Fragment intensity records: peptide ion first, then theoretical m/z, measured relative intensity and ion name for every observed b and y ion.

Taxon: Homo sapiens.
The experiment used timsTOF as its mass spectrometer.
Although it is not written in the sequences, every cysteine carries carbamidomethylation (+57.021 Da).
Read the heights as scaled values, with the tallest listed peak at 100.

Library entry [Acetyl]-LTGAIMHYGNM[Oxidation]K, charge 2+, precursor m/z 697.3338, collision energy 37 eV
314.17 50 b3+
408.19 10 y3+
498.29 26 b5+
628.28 41 y5+
629.33 42 b6+
765.33 100 y6+
766.39 11 b7+
1080.50 13 y9+

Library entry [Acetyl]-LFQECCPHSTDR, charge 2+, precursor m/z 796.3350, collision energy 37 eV
303.17 49 b2+
391.19 43 y3+
431.23 51 b3+
478.23 55 y4+
560.27 78 b4+
615.28 100 y5+
712.34 35 y6+
720.30 65 b5+
872.37 29 y7+
1032.40 40 y8+
1161.44 23 y9+
1289.50 41 y10+
1302.52 34 b10+
1436.57 23 y11+

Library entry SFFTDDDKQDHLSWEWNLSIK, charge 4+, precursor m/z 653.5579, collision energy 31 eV
235.11 18 b2+
347.23 43 y3+
460.31 42 y4+
483.22 27 b4+
538.28 50 y8++
574.36 92 y5+
668.78 42 b11++
713.28 58 b6+
725.32 32 b12++
760.44 46 y6+
764.38 45 y12++
768.83 48 b13++
828.30 42 b7+
828.41 100 y13++
861.87 57 b14++
889.48 66 y7+
892.46 36 y14++
926.39 45 b15++
1007.49 79 y16++
1019.43 21 b16++
1065.00 54 y17++
1075.56 33 y8+
1076.46 41 b17++
1084.46 23 b9+
1115.52 42 y18++
1162.59 23 y9+
1275.67 24 y10+
1536.66 24 b13+

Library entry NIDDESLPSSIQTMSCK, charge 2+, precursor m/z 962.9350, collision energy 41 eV
394.18 100 y3+
458.19 68 b4+
525.22 37 y4+
587.23 48 b5+
626.26 33 y5+
674.26 45 b6+
754.32 71 y6+
787.35 26 b7+
954.44 33 y8+
1041.47 53 y9+
1058.46 35 b10+
1138.52 43 y10+
1171.55 22 b11+
1251.61 37 y11+
1299.61 30 b12+
1338.64 34 y12+
1400.65 28 b13+

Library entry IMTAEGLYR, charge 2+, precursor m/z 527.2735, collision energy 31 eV
245.13 9 b2+
338.18 4 y2+
346.18 30 b3+
417.22 8 b4+
451.27 10 y3+
508.29 27 y4+
603.28 7 b6+
637.33 14 y5+
708.37 36 y6+
716.36 6 b7+
809.42 100 y7+
940.46 8 y8+

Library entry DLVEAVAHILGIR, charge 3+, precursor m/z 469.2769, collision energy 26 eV
229.12 8 b2+
328.19 15 b3+
345.22 33 y3+
354.73 27 y6++
390.25 44 y7++
439.78 22 y8++
457.23 10 b4+
458.31 43 y4+
475.30 27 y9++
528.27 14 b5+
531.30 24 b10++
539.82 100 y10++
571.39 31 y5+
589.36 59 y11++
645.90 13 y12++
708.45 35 y6+
779.49 57 y7+
878.56 15 y8+
949.59 12 y9+
1078.64 11 y10+

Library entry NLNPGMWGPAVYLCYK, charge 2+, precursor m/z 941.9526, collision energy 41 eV
228.13 63 b2+
342.18 88 b3+
439.23 62 b4+
470.21 36 y3+
496.25 50 b5+
583.29 63 y4+
627.29 100 b6+
746.35 77 y5+
813.37 88 b7+
845.42 74 y6+
870.39 62 b8+
1013.51 68 y8+
1038.48 46 b10+
1070.53 83 y9+
1137.55 40 b11+
1256.61 38 y10+
1387.65 57 y11+
1444.68 48 y12+
1541.73 44 y13+
1655.77 56 y14+